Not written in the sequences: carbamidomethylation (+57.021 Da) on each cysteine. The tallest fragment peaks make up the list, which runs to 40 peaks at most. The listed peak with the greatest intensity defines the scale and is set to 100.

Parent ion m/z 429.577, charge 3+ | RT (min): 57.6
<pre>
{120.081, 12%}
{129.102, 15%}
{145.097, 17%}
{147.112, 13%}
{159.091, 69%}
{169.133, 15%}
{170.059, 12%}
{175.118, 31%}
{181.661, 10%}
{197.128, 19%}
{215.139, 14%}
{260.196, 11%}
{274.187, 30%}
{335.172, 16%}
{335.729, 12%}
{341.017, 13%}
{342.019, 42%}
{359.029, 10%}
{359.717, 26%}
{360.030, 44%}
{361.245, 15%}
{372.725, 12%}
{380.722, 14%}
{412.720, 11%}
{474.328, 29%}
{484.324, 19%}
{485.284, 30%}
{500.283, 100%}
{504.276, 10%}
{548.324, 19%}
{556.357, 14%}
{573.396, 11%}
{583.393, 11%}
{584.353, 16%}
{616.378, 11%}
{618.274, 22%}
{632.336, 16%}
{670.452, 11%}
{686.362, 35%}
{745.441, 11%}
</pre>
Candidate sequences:
#1 RTLNVAQELSR, good, 90%
Modifications: none
Chemical formula: C53H95N19O18
Theoretical neutral mass: 1285.7102 Da
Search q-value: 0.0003
Protein's organism: Mycobacterium tuberculosis
Measured neutral mass: 1285.709 Da
Labelled peaks:
mz,ion
175.12,y1
485.28,b4
632.34,y5
584.35,b5
556.36,a5
504.28,y4
Probable second peptide in the scan: DKTGTDPVITLK, charge 3, m/z 429.91; its peaks: y1 147.11, y2 260.20, y3 361.25, y4 474.33, y5 573.40, b6 618.27, y6 670.45

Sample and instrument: This sample is of Mycobacterium tuberculosis H37Rv origin. Proteolysis was carried out with trypsin. Analysis was carried out on Orbitrap Eclipse.